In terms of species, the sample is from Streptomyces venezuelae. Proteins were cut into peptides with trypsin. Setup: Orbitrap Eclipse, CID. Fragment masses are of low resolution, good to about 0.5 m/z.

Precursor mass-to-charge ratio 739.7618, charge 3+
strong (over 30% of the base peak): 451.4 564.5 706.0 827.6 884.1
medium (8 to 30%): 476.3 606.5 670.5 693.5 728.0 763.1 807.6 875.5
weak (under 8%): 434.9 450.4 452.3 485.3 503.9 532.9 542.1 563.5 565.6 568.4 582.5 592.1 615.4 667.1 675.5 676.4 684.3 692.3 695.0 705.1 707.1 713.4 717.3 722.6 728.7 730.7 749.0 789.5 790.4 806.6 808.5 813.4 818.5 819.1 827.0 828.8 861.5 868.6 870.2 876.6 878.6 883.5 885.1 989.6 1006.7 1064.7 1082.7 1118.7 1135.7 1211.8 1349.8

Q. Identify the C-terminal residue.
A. K, that is, lysine.

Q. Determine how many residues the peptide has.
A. Length: 14 residues.

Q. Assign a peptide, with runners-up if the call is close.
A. [TMTpro]-IHEIATIEQANEIK[TMTpro], 99%

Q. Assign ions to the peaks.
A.
434.9 b5++
451.4 y1
452.3 y1 iso1
476.3 b6-H2O++
485.3 b6++
503.9 y6++
532.9 b7-H2O++
542.1 b7++
564.5 y2
565.6 y2 iso1
606.5 b8++
670.5 b9++
693.5 y3
706.0 b10++
763.1 b11++
789.5 y4-H2O
807.6 y4
808.5 y4 iso1
827.6 b12++
868.6 b5
878.6 y5
884.1 b13++
1006.7 y6
1064.7 b7-H2O
1082.7 b7
1118.7 y7-NH3
1135.7 y7
1211.8 b8

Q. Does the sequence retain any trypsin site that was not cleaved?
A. None.

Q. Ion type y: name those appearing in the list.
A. y1, y2, y3, y4, y5, y6 and y7.

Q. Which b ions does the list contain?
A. b5, b6, b7, b8, b9, b10, b11, b12 and b13.